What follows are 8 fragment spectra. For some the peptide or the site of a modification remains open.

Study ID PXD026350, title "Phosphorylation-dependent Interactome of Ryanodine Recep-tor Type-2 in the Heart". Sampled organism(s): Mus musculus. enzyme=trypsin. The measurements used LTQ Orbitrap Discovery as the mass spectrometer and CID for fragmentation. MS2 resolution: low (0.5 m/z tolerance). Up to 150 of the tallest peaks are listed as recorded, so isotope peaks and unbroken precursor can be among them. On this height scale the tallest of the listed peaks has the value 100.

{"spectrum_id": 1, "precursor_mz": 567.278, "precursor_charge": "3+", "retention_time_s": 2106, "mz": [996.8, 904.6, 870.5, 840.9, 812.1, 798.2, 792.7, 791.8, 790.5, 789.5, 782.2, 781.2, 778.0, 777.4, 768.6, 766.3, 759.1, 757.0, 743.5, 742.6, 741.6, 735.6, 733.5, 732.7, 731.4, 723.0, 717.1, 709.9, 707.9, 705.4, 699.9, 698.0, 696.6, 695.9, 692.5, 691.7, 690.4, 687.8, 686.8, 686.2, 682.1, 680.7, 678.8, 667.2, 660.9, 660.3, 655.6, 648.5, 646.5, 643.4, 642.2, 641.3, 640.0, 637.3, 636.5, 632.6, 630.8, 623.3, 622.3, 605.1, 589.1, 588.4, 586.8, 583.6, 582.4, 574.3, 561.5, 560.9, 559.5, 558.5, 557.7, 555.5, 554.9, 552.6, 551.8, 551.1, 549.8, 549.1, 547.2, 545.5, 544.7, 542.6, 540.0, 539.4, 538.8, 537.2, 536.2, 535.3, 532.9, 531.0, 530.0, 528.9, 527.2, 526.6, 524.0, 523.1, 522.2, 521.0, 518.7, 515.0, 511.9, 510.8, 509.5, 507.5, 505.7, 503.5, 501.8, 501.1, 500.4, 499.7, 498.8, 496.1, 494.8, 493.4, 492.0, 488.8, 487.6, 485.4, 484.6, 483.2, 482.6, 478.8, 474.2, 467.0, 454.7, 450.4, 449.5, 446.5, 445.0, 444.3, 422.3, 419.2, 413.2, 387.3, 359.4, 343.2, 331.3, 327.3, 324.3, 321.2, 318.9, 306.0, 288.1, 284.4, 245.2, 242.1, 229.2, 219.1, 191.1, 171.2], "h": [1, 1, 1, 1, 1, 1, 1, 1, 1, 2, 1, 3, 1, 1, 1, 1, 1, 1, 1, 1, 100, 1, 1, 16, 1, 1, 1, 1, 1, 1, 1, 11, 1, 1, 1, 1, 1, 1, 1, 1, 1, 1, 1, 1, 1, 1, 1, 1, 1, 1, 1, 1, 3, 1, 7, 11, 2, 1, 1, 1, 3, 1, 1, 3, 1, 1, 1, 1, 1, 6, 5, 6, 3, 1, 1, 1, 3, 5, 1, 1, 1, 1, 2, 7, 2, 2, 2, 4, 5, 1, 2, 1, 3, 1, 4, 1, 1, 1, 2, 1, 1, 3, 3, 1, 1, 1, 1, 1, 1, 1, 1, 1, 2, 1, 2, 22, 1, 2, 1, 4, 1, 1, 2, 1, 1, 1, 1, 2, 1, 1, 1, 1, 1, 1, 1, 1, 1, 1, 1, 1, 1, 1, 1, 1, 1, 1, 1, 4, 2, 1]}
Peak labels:
* 535.3 = y4
* 636.5 = y5 +T
* 510.8 = y8++ +ERV
* 539.4 = y9++ +G
* 589.1 = y10++ +V
* 632.6 = y11++ +S
* 698.0 = y12++ +M
* 741.6 = y13++ +S
* 219.1 = b2 +SM
* 483.2 = b9++
* 532.9 = b10++ +V
* 583.6 = b11++ +T
* 640.0 = b12++ +L
* 732.7 = y13-H2O++
* 488.8 = y13-H2O+++
* 191.1 = a2
* 637.3 = y5 M+1
Proposed peptide: SMSMSVGERVTLTC(+71.04)K
How sure: 75%
Other contenders: something unlisted - 25%

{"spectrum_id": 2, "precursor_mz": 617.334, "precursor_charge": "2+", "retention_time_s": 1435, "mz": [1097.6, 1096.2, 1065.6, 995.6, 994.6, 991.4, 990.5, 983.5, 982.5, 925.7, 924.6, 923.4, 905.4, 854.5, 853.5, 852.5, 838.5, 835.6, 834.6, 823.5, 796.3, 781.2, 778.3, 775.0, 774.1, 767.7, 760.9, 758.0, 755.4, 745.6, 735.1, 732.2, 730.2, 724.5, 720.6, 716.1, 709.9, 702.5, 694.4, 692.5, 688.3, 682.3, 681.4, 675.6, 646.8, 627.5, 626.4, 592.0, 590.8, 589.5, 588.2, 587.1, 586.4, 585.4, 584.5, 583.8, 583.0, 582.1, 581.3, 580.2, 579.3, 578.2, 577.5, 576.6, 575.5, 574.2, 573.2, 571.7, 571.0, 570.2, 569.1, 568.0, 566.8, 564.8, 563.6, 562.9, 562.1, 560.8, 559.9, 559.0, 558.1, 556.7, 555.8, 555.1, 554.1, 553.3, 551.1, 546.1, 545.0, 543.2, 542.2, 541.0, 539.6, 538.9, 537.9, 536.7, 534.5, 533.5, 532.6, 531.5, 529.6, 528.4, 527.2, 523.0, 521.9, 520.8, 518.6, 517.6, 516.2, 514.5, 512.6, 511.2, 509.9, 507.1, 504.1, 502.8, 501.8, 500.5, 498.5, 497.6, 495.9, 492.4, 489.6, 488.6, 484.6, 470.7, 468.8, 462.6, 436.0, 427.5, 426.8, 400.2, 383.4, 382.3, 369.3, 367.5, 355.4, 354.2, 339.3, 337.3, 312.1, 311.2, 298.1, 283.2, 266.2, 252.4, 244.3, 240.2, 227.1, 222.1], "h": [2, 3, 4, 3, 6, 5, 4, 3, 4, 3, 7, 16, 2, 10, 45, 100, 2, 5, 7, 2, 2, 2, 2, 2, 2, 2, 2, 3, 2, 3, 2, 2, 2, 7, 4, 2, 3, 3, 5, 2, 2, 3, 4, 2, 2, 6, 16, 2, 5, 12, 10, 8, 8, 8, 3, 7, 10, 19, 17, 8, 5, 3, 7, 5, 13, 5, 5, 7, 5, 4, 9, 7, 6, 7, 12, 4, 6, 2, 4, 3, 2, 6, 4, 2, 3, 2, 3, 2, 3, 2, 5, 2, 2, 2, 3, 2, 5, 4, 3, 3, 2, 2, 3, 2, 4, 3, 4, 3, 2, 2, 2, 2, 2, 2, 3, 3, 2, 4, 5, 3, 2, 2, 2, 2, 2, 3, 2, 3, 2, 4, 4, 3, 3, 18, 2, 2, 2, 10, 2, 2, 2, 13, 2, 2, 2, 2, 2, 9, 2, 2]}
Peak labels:
* 400.2 = y3 +RPK
* 626.4 = y5 +PE
* 852.5 = y7 +PE
* 923.4 = y8 +A
* 994.6 = y9 +A
* 1065.6 = y10 +A
* 582.1 = y11++ +P
* 240.2 = b3 +APA
* 311.2 = b4 +A
* 990.5 = b10
* 283.2 = a4
* 354.2 = a5
* 382.3 = b5 or y3-H2O
* 627.5 = y5 M+1
* 853.5 = y7 M+1
* 924.6 = y8 M+1
* 995.6 = y9 M+1
Proposed peptide: APAAAPEPERPK
How sure: 99%
Modified residues: none
Matched intensity: 36%
Taxon: Mus musculus

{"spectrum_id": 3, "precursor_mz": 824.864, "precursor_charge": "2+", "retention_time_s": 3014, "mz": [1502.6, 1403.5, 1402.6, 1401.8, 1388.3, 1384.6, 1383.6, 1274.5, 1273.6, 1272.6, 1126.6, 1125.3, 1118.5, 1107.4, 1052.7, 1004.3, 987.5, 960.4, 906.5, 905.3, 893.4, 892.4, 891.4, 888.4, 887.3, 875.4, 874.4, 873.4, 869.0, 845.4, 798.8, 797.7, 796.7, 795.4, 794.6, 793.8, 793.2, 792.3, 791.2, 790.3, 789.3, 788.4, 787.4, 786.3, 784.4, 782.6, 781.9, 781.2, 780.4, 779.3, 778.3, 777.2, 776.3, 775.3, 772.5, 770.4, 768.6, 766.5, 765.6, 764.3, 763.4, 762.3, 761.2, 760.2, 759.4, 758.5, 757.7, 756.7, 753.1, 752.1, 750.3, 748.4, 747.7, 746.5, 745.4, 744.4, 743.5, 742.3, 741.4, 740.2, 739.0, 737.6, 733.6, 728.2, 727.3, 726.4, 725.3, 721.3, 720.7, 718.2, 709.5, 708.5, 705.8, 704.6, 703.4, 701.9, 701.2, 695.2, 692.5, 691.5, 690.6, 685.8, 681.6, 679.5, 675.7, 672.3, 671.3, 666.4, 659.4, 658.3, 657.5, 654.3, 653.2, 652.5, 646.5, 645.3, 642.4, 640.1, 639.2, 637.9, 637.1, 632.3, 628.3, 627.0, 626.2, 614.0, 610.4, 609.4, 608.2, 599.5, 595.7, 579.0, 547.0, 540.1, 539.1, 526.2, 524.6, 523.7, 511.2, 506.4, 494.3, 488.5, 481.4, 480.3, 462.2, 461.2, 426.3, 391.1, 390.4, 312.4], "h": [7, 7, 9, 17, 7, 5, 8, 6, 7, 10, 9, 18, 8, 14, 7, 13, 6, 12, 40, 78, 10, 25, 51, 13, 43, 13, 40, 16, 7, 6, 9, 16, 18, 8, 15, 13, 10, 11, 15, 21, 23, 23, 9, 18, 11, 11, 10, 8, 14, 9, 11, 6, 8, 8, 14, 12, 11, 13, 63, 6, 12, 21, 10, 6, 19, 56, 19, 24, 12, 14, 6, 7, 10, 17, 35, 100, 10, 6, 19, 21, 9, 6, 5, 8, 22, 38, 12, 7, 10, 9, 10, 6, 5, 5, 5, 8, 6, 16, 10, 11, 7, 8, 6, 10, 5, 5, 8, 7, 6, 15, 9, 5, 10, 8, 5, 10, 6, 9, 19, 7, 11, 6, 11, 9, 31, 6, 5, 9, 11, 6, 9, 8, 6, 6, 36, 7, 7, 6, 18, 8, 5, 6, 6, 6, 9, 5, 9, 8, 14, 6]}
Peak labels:
* 671.3 = y5
* 758.5 = y6 +S
* 905.3 = y7 +F
* 1004.3 = y8 +V
* 1118.5 = y9 +N
* 645.3 = b7
* 744.4 = b8 +V
* 891.4 = b9 +F
* 1125.3 = b11 +SM(+15.99)
* 1272.6 = b12 +F
* 653.2 = y5-H2O
* 987.5 = y8-NH3
* 426.3 = b5-H2O
* 628.3 = b7-NH3
* 726.4 = b8-H2O
* 873.4 = b9-H2O
* 874.4 = b9-NH3
* 960.4 = b10-H2O
* 1107.4 = b11-H2O
* 1383.6 = b13-H2O
* 745.4 = b8 M+1
* 759.4 = y6 M+1
* 875.4 = b9-NH3 M+1
* 892.4 = b9 M+1
* 906.5 = y7 M+1
* 1273.6 = b12 M+1
Proposed peptide: IEGGSSNVFSM(+15.99)FEQT
How sure: 99%
Modified residues: oxidation on M11
Matched intensity: 32%

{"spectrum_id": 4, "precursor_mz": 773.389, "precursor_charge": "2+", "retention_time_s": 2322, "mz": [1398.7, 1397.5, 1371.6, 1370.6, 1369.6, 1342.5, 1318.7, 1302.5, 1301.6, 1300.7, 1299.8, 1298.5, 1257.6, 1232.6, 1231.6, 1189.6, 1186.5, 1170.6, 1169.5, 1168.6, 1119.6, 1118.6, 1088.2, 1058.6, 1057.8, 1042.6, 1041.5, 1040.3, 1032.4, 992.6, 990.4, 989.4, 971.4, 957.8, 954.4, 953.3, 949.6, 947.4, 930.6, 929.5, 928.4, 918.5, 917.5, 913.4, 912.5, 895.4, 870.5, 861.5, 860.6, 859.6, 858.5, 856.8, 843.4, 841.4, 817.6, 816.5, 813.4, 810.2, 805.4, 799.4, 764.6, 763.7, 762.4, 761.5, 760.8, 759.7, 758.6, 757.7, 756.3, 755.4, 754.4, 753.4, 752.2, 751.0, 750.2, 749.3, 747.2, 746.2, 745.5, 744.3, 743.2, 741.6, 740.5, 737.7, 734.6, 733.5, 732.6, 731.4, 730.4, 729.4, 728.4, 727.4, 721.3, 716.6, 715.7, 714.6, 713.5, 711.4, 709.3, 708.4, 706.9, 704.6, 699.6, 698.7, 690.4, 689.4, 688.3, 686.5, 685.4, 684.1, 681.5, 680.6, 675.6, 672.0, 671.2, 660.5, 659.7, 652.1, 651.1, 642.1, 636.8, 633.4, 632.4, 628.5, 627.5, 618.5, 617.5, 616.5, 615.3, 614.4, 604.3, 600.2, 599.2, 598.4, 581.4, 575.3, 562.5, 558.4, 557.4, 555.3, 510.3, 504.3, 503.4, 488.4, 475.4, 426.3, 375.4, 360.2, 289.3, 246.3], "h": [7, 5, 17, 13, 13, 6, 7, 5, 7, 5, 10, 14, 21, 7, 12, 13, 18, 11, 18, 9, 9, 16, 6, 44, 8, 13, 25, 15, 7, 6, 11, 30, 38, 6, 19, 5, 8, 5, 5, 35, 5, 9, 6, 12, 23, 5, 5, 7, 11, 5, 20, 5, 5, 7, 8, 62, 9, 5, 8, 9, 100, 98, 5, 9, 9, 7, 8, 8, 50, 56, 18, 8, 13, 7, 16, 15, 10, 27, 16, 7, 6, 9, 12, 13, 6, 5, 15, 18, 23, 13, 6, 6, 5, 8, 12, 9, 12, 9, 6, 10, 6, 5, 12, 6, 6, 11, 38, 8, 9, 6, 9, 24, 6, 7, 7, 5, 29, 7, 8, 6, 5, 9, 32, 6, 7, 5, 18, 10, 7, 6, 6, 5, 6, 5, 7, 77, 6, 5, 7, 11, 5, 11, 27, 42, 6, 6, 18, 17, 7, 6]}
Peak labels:
* 289.3 = y2 +NR
* 360.2 = y3 +A
* 488.4 = y4 +Q
* 575.3 = y5 +S
* 688.3 = y6 +L
* 816.5 = y7 +Q
* 929.5 = y8 +I
* 1058.6 = y9 +E
* 1189.6 = y10 +M
* 1318.7 = y11 +E
* 730.4 = b6
* 858.5 = b7 +Q
* 971.4 = b8 +L
* 1257.6 = b11 +SQA
* 1371.6 = b12 +N
* 557.4 = y5-H2O
* 799.4 = y7-NH3
* 912.5 = y8-NH3
* 1301.6 = y11-NH3
* 599.2 = b5-H2O
* 841.4 = b7-NH3
* 954.4 = b8-NH3
* 1168.6 = b10-H2O
* 1041.5 = b9-NH3 or y9-NH3
* 764.6 = prec-H2O++
* 689.4 = y6 M+1
* 817.6 = y7 M+1
* 859.6 = b7 M+1
* 913.4 = y8-NH3 M+1
* 930.6 = y8 M+1
* 1302.5 = y11-NH3 M+1
Proposed peptide: LNEMEIQLSQANR
How sure: 99%
Modified residues: none
Matched intensity: 35%

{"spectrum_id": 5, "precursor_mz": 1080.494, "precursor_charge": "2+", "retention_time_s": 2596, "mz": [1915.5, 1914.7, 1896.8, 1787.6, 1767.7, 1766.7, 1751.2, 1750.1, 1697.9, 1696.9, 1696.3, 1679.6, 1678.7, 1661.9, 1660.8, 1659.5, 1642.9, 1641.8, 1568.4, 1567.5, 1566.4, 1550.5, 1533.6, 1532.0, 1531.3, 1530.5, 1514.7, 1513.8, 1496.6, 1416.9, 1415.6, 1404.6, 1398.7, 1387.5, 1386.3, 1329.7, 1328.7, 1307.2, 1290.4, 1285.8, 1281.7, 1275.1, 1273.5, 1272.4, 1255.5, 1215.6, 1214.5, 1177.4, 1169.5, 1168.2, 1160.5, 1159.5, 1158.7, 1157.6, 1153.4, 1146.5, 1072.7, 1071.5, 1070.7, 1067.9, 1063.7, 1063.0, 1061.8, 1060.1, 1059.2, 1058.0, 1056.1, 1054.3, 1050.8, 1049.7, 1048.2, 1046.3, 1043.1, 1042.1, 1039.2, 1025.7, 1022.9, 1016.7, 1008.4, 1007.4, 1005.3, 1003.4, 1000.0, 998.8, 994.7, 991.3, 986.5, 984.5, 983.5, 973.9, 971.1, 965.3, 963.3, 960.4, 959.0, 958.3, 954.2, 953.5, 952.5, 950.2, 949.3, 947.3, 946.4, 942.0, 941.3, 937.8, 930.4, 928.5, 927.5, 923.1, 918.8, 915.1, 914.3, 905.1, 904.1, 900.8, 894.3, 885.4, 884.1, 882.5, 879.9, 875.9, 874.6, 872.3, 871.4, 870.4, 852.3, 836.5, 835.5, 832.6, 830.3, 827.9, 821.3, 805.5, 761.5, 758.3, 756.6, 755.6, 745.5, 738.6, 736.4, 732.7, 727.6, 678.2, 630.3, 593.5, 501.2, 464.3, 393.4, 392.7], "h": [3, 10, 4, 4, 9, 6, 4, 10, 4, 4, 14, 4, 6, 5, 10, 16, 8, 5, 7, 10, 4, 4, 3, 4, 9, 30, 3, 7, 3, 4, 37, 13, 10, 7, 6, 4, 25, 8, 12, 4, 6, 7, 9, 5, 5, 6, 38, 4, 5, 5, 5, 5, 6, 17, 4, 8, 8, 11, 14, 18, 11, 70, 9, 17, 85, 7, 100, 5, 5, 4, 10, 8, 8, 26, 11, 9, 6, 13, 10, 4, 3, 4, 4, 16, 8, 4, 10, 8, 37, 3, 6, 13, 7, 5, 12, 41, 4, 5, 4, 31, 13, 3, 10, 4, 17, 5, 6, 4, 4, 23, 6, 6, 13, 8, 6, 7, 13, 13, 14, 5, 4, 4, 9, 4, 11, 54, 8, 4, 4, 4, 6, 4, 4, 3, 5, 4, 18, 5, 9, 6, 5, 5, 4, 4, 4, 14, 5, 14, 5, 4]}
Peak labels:
* 393.4 = y3 +FVK
* 464.3 = y4 +A
* 870.4 = y7 +NYE
* 983.5 = y8 +I
* 1157.6 = y9 +C(+71.04)
* 1214.5 = y10 +G
* 1328.7 = y11 +N
* 1415.6 = y12 +S
* 1530.5 = y13 +D
* 830.3 = y14++ +E
* 894.3 = y15++ +Q
* 923.1 = y16++ +G
* 958.3 = y17++ +A
* 501.2 = b5
* 630.3 = b6 +E
* 946.4 = b9 +DSN
* 1003.4 = b10 +G
* 1177.4 = b11 +C(+71.04)
* 1290.4 = b12 +I
* 1404.6 = b13 +N
* 1567.5 = b14 +Y
* 1767.7 = b16 +EA
* 1914.7 = b17 +F
* 1398.7 = y12-NH3
* 1641.8 = y14-H2O
* 986.5 = b10-NH3
* 1273.5 = b12-NH3
* 1387.5 = b13-NH3
* 1678.7 = b15-H2O
* 1896.8 = b17-H2O
* 871.4 = y7 M+1
* 947.3 = b9 M+1
* 984.5 = y8 M+1
* 1158.7 = y9 M+1
* 1215.6 = y10 M+1
* 1329.7 = y11 M+1
* 1568.4 = b14 M+1
* 1915.5 = b17 M+1
Proposed peptide: LMAGQEDSNGC(+71.04)INYEAFVK
How sure: 75%
Other contenders: something unlisted - 25%

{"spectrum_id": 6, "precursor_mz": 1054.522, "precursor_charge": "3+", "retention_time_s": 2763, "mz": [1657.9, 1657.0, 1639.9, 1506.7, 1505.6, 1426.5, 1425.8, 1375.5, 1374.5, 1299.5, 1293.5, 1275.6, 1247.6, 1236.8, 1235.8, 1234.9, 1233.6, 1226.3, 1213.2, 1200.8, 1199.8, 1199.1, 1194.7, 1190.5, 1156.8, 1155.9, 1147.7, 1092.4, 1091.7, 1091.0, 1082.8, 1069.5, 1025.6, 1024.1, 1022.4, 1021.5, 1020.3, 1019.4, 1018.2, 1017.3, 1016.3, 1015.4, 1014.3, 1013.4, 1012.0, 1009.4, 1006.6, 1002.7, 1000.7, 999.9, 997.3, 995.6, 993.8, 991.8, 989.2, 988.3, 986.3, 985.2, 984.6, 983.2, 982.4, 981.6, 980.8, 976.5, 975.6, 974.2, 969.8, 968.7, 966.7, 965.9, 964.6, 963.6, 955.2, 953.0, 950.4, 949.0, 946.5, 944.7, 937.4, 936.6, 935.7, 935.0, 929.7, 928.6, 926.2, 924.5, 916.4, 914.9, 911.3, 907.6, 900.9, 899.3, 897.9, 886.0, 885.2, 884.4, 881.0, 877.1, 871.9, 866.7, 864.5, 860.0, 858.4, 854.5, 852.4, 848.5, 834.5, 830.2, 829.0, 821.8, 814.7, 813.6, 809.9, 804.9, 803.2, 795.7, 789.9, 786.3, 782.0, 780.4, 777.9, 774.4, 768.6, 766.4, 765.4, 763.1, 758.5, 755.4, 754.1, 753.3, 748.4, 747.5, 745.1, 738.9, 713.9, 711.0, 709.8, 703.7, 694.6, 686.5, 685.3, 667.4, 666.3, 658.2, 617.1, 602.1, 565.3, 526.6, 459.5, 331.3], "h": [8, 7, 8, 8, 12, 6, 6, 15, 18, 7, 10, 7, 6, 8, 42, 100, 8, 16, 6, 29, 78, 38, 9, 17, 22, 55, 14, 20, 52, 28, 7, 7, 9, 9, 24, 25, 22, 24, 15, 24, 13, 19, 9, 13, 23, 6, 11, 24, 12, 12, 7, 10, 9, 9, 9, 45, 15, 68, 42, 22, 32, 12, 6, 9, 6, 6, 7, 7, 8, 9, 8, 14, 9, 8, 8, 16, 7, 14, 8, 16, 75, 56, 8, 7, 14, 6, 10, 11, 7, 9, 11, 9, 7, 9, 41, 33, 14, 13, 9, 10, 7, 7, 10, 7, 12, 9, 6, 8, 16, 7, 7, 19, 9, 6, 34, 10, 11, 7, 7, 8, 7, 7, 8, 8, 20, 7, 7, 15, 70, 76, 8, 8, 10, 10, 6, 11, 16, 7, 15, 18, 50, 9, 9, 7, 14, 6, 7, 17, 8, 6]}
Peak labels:
* 331.3 = y3 +SPK
* 685.3 = y6 +PEQ
* 813.6 = y7 +K
* 1069.5 = y9 +QQ
* 1505.6 = y12 +SWY
* 753.3 = y12++
* 803.2 = y13++ +V
* 884.4 = y14++ +Y
* 935.0 = y15++ +T
* 984.6 = y16++ +V
* 1091.0 = y18++ +NV
* 1155.9 = y19++ +E
* 1199.1 = y20++ +S
* 1234.9 = y21++ +A
* 1374.5 = y23++ +C(+47.98)K
* 988.3 = y25+++ +LT
* 765.4 = b7
* 852.4 = b8 +S
* 981.6 = b9 +E
* 1194.7 = b11 +NV
* 1293.5 = b12 +V
* 1657.0 = b15 +TYV
* 829.0 = b15++
* 924.5 = y8-NH3
* 747.5 = b7-H2O
* 748.4 = b7-NH3
* 834.5 = b8-H2O
* 1275.6 = b12-H2O
* 686.5 = y6 M+1
* 766.4 = b7 M+1
* 814.7 = y7 M+1
* 1506.7 = y12 M+1
* 1657.9 = b15 M+1
Proposed peptide: VTLTC(+47.98)KASENVVTYVSWYQQKPEQSPK
How sure: 75%
Other contenders: something unlisted - 25%

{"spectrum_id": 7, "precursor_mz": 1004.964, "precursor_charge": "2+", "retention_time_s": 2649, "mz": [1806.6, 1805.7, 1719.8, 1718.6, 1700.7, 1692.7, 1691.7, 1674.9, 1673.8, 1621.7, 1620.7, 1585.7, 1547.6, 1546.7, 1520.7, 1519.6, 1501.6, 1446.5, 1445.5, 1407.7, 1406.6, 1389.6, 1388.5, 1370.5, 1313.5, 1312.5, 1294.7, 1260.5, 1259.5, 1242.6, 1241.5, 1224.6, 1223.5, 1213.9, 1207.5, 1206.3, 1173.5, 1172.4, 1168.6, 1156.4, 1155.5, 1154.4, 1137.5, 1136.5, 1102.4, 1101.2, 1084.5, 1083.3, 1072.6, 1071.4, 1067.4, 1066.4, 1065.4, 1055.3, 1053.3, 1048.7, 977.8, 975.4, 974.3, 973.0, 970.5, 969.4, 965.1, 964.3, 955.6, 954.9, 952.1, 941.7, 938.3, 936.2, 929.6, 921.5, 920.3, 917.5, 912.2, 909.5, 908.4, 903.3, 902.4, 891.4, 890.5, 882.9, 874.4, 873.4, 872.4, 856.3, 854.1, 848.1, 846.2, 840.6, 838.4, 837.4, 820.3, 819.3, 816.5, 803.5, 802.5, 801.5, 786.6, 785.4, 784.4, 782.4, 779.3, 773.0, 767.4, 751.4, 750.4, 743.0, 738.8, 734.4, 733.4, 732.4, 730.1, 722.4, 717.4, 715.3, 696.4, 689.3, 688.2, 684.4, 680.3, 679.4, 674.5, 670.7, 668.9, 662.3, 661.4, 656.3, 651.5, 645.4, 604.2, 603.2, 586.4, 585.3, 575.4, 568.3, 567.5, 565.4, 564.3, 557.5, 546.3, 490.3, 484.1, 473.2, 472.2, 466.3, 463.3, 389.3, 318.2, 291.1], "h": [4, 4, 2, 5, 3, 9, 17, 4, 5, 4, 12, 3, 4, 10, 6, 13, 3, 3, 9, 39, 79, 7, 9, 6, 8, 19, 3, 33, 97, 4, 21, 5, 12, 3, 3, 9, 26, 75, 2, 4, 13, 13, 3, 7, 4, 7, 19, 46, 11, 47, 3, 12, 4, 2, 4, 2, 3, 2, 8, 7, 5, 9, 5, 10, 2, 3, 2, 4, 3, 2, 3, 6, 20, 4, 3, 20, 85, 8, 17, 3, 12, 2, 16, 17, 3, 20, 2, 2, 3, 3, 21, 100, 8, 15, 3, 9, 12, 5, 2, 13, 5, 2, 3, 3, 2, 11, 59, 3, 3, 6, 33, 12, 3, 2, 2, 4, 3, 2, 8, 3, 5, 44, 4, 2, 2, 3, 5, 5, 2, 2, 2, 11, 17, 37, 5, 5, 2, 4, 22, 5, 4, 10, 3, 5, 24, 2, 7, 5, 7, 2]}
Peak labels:
* 291.1 = y3 +SGK
* 564.3 = y6 +TGD
* 679.4 = y7 +D
* 908.4 = y10 +ASA
* 1071.4 = y11 +Y
* 1172.4 = y12 +T
* 1259.5 = y13 +S
* 1406.6 = y14 +F
* 1519.6 = y15 +L
* 1620.7 = y16 +T
* 1691.7 = y17 +A
* 318.2 = b2 +(+57.02)-LM(+15.99)
* 490.3 = b4 +AT
* 603.2 = b5 +L
* 1445.5 = b13
* 1546.7 = b14 +T
* 1805.7 = b17 +GDS
* 546.3 = y6-H2O
* 1388.5 = y14-H2O
* 1501.6 = y15-H2O
* 1673.8 = y17-H2O
* 472.2 = b4-H2O
* 585.3 = b5-H2O
* 732.4 = b6-H2O
* 1585.7 = b15-H2O
* 1700.7 = b16-H2O
* 722.4 = a6
* 750.4 = b6 or y8
* 819.3 = b7-H2O or y9-H2O
* 837.4 = b7 or y9
* 920.3 = b8-H2O or y18++
* 1154.4 = y12-H2O or b10-H2O
* 1241.5 = y13-H2O or b11-H2O
* 565.4 = y6 M+1
* 586.4 = b5-H2O M+1
* 604.2 = b5 M+1
* 680.3 = y7 M+1
* 909.5 = y10 M+1
* 1072.6 = y11 M+1
* 1173.5 = y12 M+1
* 1260.5 = y13 M+1
* 1407.7 = y14 M+1
* 1446.5 = b13 M+1
* 1520.7 = y15 M+1
* 1547.6 = b14 M+1
* 1621.7 = y16 M+1
* 1674.9 = y17-H2O M+1
* 1692.7 = y17 M+1
* 1806.6 = b17 M+1
Proposed peptide: (+57.02)-LM(+15.99)ATLFSTYASADTGDSGK
How sure: 70%
Other contenders: something unlisted - 30%

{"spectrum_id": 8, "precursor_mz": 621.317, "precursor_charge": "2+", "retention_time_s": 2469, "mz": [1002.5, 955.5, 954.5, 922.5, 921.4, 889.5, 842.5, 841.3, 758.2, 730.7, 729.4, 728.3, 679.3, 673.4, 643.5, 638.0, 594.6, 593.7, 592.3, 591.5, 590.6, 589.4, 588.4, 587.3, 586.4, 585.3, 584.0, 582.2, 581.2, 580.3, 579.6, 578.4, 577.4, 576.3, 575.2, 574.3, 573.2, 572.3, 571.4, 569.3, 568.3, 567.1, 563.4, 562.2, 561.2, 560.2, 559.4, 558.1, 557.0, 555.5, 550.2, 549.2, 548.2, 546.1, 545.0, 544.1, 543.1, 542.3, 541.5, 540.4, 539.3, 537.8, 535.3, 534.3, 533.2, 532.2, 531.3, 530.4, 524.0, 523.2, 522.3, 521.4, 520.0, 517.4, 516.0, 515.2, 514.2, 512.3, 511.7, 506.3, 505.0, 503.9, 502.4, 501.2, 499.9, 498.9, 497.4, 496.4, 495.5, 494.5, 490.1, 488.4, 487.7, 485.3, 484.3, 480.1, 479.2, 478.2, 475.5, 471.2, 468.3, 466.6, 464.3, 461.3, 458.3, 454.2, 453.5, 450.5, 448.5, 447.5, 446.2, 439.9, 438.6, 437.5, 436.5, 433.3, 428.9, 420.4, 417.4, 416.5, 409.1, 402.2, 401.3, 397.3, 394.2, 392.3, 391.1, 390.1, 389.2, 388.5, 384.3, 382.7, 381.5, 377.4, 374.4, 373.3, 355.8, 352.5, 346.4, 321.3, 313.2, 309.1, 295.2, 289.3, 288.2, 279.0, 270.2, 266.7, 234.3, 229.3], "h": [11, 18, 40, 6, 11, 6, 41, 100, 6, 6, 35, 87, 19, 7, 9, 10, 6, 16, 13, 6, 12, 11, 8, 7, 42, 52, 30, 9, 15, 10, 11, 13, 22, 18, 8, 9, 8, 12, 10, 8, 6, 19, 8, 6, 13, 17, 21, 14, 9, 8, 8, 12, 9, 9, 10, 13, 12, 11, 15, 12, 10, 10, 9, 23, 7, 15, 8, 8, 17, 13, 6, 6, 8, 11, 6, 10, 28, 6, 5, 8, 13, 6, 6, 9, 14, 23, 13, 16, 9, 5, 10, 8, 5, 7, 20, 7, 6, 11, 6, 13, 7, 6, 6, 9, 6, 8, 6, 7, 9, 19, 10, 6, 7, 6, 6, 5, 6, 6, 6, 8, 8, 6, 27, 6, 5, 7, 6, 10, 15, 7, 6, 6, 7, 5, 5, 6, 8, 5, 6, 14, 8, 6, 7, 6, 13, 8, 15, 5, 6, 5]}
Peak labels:
* 321.3 = y3 +SSK
* 484.3 = y4 +Y
* 728.3 = y6 +ED
* 841.3 = y7 +L
* 954.5 = y8 +L
* 288.2 = b3 +SSL
* 401.3 = b4 +L
* 514.2 = b5 +L
* 921.4 = b8 +EDY
* 581.2 = y5-H2O
* 270.2 = b3-H2O
* 373.3 = a4
* 402.2 = b4 M+1
* 485.3 = y4 M+1
* 515.2 = b5 M+1
* 729.4 = y6 M+1
* 842.5 = y7 M+1
* 922.5 = b8 M+1
* 955.5 = y8 M+1
Proposed peptide: SSLLLEDYSSK
How sure: 99%
Modified residues: none
Matched intensity: 27%
Taxon: Mus musculus